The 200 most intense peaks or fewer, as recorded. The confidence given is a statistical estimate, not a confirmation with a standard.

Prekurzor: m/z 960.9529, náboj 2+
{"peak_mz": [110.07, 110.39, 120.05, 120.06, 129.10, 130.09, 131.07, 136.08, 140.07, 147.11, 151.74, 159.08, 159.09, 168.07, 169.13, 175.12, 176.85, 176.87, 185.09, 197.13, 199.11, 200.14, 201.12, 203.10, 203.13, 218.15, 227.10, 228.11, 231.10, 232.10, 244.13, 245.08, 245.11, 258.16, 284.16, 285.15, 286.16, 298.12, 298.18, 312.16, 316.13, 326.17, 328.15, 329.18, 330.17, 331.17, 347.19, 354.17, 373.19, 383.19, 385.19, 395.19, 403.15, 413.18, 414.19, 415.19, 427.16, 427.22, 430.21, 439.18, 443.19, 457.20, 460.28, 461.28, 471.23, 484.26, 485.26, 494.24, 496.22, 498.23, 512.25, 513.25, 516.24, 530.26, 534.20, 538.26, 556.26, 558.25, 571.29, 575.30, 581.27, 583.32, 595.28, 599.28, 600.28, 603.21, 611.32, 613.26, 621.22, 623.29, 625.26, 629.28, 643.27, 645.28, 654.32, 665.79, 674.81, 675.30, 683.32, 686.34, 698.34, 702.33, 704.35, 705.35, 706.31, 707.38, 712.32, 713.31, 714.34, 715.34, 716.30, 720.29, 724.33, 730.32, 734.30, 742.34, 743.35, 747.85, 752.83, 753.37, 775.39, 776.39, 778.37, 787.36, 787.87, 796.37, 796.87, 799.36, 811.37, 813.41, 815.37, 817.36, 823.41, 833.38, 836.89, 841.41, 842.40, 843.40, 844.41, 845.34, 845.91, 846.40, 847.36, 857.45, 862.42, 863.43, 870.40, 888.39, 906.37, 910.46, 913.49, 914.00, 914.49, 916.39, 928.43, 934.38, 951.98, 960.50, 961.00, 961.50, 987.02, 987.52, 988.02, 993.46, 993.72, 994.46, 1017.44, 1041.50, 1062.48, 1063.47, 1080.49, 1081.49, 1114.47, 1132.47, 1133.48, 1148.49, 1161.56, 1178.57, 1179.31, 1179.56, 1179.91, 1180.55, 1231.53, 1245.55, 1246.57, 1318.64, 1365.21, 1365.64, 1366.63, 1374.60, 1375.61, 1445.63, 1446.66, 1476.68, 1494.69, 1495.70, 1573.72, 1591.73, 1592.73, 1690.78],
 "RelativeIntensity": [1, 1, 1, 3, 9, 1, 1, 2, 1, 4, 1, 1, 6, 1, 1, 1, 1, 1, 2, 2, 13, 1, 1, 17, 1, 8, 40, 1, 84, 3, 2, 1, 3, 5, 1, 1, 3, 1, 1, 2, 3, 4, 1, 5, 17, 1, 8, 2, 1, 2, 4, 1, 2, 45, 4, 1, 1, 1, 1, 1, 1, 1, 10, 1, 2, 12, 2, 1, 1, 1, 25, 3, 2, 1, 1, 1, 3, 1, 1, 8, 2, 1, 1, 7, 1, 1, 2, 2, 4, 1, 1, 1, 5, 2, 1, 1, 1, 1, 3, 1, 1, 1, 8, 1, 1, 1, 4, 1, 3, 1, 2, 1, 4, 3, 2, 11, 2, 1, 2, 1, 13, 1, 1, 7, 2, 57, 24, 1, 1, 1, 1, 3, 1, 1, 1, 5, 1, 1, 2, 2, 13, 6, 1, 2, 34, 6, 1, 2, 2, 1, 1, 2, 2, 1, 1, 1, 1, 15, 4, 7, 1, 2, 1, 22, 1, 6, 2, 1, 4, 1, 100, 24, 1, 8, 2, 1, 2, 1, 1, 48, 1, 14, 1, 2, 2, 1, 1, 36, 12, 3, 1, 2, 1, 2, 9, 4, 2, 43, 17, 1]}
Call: TEVPEWVSMSAEDIEAK (99%)
Mods: none
Elemental formula: C83H129N19O31S
Precursor error: +4.7 ppm
Intensity explained: 81%
Backbone bonds with an ion: 15 of 16
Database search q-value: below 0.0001
Species: Methanococcus maripaludis
Order not shown by the fragments: T1-E2
Marked peaks:
129.10,y1-H2O+
130.09,y1-NH3+
147.11,y1+
159.08,int. SA
159.09,immonium W
169.13,int. VP-CO
197.13,int. VP
199.11,int. PE-CO
200.14,y2-H2O+
201.12,y2-NH3+
203.10,a2+
218.15,y2+
227.10,int. PE
228.11,int. PE 13C
231.10,b2+
232.10,b2+ 13C
258.16,int. WV-CO
286.16,int. WV
312.16,b3-H2O+
316.13,int. EW
326.17,int. EVP
329.18,y3-H2O+
330.17,b3+
331.17,b3+ 13C
347.19,y3+
373.19,int. WVS
403.15,int. SAED
413.18,int. PEW
414.19,int. PEW 13C
427.22,b4+
460.28,y4+
461.28,y4+ 13C
512.25,int. VPEW
513.25,int. VPEW 13C
538.26,b5-H2O+
556.26,b5+
575.30,y5+
581.27,y11-H2O++
599.28,int. PEWVS
600.28,int. PEWVS 13C
674.81,y12-NH3++
683.32,y12++
686.34,y6-H2O+
704.35,y6+
705.35,y6+ 13C
724.33,b6-H2O+
730.32,int. PEWVSM
742.34,b6+
743.35,b6+ 13C
775.39,y7+
776.39,y7+ 13C
787.36,y14-H2O++
787.87,y14-H2O++ 13C
796.37,y14++
796.87,y14++ 13C
813.41,a7+
841.41,b7+
842.40,b7+ 13C
843.40,b7+ 13C2
844.41,y8-H2O+
845.91,y15++
846.40,y15++ 13C
862.42,y8+
863.43,y8+ 13C
993.46,y9+
994.46,y9+ 13C
1062.48,y10-H2O+
1063.47,y10-NH3+
1080.49,y10+
1081.49,y10+ 13C
1179.56,y11+
1180.55,y11+ 13C
1365.64,y12+
1366.63,y12+ 13C
1476.68,y13-H2O+
1494.69,y13+
1495.70,y13+ 13C
1573.72,y14-H2O+
1591.73,y14+
1592.73,y14+ 13C

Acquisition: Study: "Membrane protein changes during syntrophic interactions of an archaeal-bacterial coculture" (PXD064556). Species in the dataset: Nitratidesulfovibrio vulgaris str. Hildenborough and Methanococcus maripaludis S2. Sample conditions: treatment: monoculture; material: whole cells; medium: CCMA medium, anaerobic, 37 °C; time: stationary phase. Proteins were proteolysed with trypsin. Fragmentation by HCD; spectra measured on Orbitrap Exploris 480.